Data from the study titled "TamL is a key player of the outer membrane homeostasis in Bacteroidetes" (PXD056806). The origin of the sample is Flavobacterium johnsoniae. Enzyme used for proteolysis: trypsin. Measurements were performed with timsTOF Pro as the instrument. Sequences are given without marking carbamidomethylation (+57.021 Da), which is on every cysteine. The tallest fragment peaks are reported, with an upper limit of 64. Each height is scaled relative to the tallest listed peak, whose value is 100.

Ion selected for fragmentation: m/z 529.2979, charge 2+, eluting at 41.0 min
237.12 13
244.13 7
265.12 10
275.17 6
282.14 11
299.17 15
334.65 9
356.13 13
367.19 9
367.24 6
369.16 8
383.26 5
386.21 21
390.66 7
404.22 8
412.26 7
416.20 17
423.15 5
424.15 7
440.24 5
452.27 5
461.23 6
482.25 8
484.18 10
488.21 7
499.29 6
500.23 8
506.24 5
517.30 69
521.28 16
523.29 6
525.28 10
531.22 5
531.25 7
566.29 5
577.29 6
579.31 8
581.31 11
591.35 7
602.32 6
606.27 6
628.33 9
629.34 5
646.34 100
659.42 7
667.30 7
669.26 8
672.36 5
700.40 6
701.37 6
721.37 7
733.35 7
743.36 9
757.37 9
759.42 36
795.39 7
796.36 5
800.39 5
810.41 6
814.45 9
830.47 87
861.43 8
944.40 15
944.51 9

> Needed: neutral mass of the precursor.
The expression (m/z − 1.00728) × 2 evaluates to 1056.581 Da.

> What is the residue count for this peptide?
The peptide has 9 residues.

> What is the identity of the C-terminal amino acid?
Lysine [K].

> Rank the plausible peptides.
LNALELEQK 99%

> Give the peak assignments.
* 275.17 = y2
* 404.22 = y3
* 517.30 = y4
* 646.34 = y5
* 759.42 = y6
* 830.47 = y7
* 944.51 = y8
* 299.17 = b3
* 386.21 = y3-H2O
* 499.29 = y4-H2O
* 628.33 = y5-H2O
* 282.14 = b3-NH3
* 523.29 = b5-H2O

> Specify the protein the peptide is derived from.
histidine kinase (BKM63_00230, A0A1J7BYG3), residues 1088 to 1096 (not unique: other genes encoding it, 1).

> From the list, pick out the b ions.
b3.